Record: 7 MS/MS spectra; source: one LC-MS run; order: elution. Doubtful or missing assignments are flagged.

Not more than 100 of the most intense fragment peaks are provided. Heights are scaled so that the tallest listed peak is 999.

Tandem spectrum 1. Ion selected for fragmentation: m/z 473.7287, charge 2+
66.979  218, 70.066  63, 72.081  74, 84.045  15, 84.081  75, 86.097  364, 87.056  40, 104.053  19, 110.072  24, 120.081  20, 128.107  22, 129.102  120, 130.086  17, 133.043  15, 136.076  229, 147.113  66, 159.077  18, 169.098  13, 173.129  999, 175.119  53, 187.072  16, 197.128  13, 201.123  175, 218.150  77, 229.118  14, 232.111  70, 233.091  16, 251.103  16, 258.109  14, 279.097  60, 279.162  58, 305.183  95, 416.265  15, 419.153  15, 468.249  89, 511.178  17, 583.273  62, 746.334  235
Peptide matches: {"SIYDYSAK": "firm"}
Molecular formula: C43H63N9O15
Calculated mass: 945.4444 Da
Bonds covered: 6 of 7
Fragment annotation: a2 173.13, immonium L/I 86.10, y6 746.33, immonium Y 136.08, b2 201.12, y1-H2O 129.10, y3 305.18, y4 468.25, y2 218.15, immonium K-NH3 84.08, y1 147.11, y5 583.27, int YD 279.10, int SA 159.08, y1-NH3 130.09, int YS-H2O 233.09, int YS 251.10

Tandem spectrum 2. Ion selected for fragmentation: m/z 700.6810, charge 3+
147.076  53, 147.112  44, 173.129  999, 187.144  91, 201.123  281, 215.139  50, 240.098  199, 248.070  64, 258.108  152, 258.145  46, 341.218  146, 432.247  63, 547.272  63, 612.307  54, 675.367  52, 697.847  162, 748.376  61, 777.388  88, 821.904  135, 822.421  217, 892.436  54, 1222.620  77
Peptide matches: {"TVEQFTTASNQAFKDGVEK": "firm"}
Molecular formula: C91H142N24O33
Calculated mass: 2099.0171 Da
Bonds covered: 10 of 18
Fragment annotation: a2 173.13, b2 201.12, y7 822.42, int EQ-H2O 240.10, y13²⁺ 697.85, int EQ 258.11, y15²⁺ 821.90, b14²⁺ 777.39, y11 1222.62, y4 432.25, y5 547.27, y14²⁺ 748.38, y6 675.37, y2-H2O 258.15, y1 147.11

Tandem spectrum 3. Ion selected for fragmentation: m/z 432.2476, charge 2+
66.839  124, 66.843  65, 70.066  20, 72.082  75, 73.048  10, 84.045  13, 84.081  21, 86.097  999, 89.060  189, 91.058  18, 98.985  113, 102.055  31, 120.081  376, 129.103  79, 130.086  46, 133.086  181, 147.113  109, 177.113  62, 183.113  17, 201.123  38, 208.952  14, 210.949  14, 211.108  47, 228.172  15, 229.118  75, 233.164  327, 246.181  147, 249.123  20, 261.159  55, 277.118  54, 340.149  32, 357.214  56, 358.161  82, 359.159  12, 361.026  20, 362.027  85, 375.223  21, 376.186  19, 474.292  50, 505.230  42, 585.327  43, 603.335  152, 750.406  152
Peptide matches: {"LFEVDLK": "firm"}
Molecular formula: C41H66N8O12
Calculated mass: 862.4800 Da
Bonds covered: 5 of 6
Fragment annotation: immonium L/I 86.10, immonium F 120.08, a2 233.16, y5 603.34, y6 750.41, y1 147.11, y1-H2O 129.10, immonium V 72.08, int EV 229.12, y3-H2O 357.21, b2 261.16, int FE 277.12, y4 474.29, int EV-H2O 211.11, y1-NH3 130.09, y5-H2O 585.33, int EV-CO 201.12, immonium E 102.06, y3 375.22, immonium K-NH3 84.08, int FE-CO 249.12, int FEV 376.19, immonium E-H2O 84.05

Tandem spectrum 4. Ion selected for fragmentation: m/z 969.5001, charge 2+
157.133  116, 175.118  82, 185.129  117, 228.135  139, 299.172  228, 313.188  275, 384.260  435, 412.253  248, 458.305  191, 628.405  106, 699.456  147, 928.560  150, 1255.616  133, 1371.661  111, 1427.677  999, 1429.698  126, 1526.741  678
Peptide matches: {"ALAGVVGDN[Ammonia-loss]DDQTAGIAIVR": "fair"}
Fragment annotation: y14 1427.68, y15 1526.74, a5 384.26, b4 313.19, b5 412.25, y4 458.31, y9 928.56, y7 699.46, int AGV 228.14, y12 1255.62, b2 185.13, a2 157.13, y6 628.41, y1 175.12

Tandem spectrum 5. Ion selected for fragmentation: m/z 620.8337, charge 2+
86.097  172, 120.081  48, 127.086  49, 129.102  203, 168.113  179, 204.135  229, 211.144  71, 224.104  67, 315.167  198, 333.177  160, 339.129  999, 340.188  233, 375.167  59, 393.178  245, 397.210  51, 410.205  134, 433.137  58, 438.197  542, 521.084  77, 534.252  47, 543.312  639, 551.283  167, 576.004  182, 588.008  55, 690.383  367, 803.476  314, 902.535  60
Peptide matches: {"KIAVYDLGGGTF": "tentative"}
Fragment annotation: y5 438.20, b6 690.38, b7 803.48, immonium L/I 86.10, y6 551.28, immonium F 120.08

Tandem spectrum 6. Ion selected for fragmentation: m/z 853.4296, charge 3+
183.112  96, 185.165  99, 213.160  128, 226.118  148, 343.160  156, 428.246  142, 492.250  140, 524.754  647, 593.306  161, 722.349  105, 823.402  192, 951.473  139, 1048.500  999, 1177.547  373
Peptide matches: {"VLDGAVTVLDGNAGVEPQTETVW[Dioxidation]R": "tentative"}
Fragment annotation: y8 1048.50, y8²⁺ 524.75, y9 1177.55, y6 823.40, y4 593.31, int DGAV 343.16, int PQ 226.12, y3 492.25, b2 213.16, y5 722.35, a2 185.17

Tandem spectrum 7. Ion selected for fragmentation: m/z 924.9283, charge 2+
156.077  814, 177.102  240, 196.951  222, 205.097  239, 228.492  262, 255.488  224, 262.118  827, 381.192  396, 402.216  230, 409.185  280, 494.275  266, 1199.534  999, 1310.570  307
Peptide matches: {"GFGFIQPEDGGQDVFVH": "good"}
Molecular formula: C85H117N21O26
Calculated mass: 1847.8479 Da
Bonds covered: 6 of 16
Fragment annotation: y11 1199.53, b3 262.12, y1 156.08, a4 381.19, y12-NH3 1310.57, b4 409.19, a2 177.10, b2 205.10, y3 402.22

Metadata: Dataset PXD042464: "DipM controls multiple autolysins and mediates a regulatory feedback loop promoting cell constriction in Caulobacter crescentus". The analysed material came from Caulobacter vibrioides. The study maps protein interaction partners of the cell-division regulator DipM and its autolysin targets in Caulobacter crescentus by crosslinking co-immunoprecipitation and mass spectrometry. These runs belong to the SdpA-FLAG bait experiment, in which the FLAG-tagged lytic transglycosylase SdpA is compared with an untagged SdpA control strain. Sample details: strain: NA1000 derivative; material: cells; extract: anti-FLAG co-immunoprecipitation after formaldehyde crosslinking. The protease here was trypsin. Recorded with HCD fragmentation (instrument: Q Exactive Plus).